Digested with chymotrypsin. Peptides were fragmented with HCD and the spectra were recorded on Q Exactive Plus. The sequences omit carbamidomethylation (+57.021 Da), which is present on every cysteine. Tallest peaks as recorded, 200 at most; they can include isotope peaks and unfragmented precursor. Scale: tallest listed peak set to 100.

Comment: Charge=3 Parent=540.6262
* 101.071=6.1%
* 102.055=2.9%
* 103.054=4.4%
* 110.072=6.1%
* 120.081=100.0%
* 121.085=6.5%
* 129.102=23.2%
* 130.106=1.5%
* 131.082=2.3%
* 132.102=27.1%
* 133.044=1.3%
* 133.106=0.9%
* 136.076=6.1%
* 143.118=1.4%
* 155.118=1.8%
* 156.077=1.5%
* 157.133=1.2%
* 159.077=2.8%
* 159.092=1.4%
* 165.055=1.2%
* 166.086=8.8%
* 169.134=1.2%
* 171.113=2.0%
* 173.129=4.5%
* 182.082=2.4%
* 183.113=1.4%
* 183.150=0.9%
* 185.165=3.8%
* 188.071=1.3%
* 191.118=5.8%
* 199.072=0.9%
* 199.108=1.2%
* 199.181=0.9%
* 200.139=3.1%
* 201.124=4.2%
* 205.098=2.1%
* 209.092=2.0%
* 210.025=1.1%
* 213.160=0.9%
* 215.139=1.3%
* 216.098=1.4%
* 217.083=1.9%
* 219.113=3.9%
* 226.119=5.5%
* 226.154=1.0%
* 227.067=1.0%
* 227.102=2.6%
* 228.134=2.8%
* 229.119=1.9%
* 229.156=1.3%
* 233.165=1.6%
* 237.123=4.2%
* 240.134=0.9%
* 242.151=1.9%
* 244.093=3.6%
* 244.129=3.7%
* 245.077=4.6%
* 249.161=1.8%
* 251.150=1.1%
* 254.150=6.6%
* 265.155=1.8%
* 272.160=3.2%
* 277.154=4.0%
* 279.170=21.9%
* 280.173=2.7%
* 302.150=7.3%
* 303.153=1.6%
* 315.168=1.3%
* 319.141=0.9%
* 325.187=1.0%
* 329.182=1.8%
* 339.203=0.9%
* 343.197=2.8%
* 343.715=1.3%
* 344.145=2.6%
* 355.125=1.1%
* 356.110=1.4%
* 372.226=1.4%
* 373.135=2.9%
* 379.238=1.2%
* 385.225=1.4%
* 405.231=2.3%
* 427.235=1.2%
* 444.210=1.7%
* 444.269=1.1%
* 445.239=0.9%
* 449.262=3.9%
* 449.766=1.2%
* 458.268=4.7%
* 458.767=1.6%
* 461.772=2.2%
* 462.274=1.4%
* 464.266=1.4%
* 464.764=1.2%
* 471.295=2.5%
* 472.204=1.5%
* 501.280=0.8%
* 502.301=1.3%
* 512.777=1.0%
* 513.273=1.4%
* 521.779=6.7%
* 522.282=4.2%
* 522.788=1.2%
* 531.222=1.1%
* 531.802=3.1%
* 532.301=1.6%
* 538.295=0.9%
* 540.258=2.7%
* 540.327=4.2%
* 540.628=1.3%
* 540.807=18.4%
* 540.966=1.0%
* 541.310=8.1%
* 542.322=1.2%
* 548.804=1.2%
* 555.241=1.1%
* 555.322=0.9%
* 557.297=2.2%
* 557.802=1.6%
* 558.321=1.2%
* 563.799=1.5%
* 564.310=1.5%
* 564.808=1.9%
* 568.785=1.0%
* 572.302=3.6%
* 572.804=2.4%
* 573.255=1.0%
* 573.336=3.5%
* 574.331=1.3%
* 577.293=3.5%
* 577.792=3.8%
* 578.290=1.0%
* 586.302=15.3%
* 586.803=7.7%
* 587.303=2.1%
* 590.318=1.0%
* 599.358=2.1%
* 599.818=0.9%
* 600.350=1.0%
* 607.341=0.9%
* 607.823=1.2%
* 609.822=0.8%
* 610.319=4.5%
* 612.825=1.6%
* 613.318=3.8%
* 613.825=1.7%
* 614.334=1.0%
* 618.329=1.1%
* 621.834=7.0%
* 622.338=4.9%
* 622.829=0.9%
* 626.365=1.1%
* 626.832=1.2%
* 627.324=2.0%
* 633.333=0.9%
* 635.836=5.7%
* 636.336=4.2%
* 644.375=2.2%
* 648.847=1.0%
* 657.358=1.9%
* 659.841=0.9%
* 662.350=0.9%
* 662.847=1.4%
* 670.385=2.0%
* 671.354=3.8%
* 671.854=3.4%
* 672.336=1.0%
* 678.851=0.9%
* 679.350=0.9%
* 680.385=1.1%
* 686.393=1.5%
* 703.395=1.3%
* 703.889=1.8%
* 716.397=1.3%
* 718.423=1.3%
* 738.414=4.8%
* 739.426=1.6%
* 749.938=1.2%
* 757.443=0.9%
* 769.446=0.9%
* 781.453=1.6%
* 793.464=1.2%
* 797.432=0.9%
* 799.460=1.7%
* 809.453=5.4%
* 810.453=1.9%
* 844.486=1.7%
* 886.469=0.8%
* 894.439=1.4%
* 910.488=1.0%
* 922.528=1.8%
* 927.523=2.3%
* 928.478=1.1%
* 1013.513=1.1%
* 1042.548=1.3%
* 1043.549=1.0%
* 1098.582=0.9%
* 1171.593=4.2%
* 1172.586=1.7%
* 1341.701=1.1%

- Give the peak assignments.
  y1 at 132.102 | y2 at 279.170 | b2 at 244.129 | b3 at 372.226 | b4 at 471.295 | b5 at 599.358 | b6 at 686.393 | b7 at 799.460 | b8 at 927.523 | b8++ at 464.266 | b9 at 1042.548 | b9++ at 521.779 | b10 at 1171.593 | b10++ at 586.302 | b11++ at 635.836 | b12 at 1341.701 | b12++ at 671.354 | b2-H2O at 226.119 | b2-NH3 at 227.102 | b7-H2O at 781.453 | b8-NH3 at 910.488 | b9-H2O++ at 512.777 | b9-NH3++ at 513.273 | b10-H2O++ at 577.293 | b10-NH3++ at 577.792 | b11-H2O++ at 626.832 | b11-NH3++ at 627.324 | b12-H2O++ at 662.350 | b12-NH3++ at 662.847 | precursor+++ at 540.628 | internal VA-CO at 143.118 | internal VA at 171.113 | internal SL-CO at 173.129 | internal SL-H2O at 183.113 | internal AF-CO at 191.118 | internal VQ-CO at 200.139 | internal SL at 201.124 | internal QS at 216.098 | internal DE-CO at 217.083 | internal AF at 219.113 | internal DE-H2O at 227.067 | internal VQ at 228.134 | internal EV at 229.119 | internal LQ at 242.151 | internal QD at 244.093 | internal DE at 245.077 | internal VQS at 315.168 | internal QSL at 329.182 | internal DEV at 344.145 | internal QDE-H2O at 355.125 | internal QDE at 373.135 | internal SLQD at 444.210 | internal QDEV at 472.204 | Imm-Q at 101.071 | Imm-E at 102.055 | Imm-F at 120.081 | Imm-F isotope at 121.085 | y1 isotope at 133.106 | y2 isotope at 280.173 | b8++ isotope at 464.764 | b9++ isotope at 522.282 | b9++ 2nd isotope at 522.788 | precursor+++ isotope at 540.966 | b10-NH3++ isotope at 578.290 | b10++ isotope at 586.803 | b10++ 2nd isotope at 587.303 | b11++ isotope at 636.336 | b12++ isotope at 671.854 | b9 isotope at 1043.549 | b10 isotope at 1172.586

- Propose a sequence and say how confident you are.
  * DKKVQSLQDEVAFL	very strong

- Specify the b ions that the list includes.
  b2, b3, b4, b5, b6, b7, b8, b9, b10, b11 and b12.

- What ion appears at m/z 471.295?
  Ion b4 is the peak at m/z 471.295: the first 4 residues (DKKV), charge 1+.

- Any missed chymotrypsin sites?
  Yes; the enzyme missed 2, after L7 and F13.